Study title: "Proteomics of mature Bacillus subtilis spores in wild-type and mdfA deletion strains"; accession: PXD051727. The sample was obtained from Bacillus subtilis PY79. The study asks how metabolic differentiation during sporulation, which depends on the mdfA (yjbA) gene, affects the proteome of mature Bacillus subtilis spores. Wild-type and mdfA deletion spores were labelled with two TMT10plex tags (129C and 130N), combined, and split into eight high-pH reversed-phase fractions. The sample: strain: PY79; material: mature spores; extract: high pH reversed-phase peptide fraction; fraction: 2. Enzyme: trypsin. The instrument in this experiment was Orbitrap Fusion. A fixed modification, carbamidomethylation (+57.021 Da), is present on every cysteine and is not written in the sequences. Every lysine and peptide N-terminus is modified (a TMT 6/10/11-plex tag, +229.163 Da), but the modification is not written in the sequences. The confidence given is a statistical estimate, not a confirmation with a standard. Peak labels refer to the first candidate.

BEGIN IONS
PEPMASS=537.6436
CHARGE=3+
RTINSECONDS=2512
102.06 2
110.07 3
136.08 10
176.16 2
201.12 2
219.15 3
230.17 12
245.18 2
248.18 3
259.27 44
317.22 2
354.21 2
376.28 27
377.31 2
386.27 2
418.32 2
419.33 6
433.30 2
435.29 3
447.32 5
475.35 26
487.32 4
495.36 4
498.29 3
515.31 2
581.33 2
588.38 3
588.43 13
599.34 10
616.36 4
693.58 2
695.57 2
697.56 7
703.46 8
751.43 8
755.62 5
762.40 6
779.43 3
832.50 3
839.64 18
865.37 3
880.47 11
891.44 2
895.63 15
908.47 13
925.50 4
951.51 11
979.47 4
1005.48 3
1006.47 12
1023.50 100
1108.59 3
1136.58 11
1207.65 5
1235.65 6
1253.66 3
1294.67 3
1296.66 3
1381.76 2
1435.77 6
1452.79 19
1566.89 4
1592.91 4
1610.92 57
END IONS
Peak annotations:
y1 +K	376.28
y2 +V	475.35
y3 +I	588.43
y4 +D	703.46
y5 +E	832.50
y6 2+ +Y	498.29
b1 +R	386.27
b2 +E	515.31
b3 +T	616.36
b4 +Y	779.43
b5 +E	908.47
b6 +D	1023.50
b7 +I	1136.58
b8 +V	1235.65
y8-H2O	1207.65
b3-NH3	599.34
b4-NH3	762.40
b5-NH3	891.44
b6-H2O	1005.48
b6-NH3	1006.47
a2	487.32
a4	751.43
a5	880.47
a7	1108.59
precursor	1610.92
imm E	102.06
imm Y	136.08
whole tag	230.17
Potential peptides: {"RETYEDIVK": "99%"}
Chemical formula: C66[13C]8H121N15[15N]2O22
Calculated monoisotopic mass: 1609.9081 Da
Matched intensity: 64%
Species: Bacillus subtilis
Measured neutral mass: 1609.909 Da
Order not shown by the fragments: none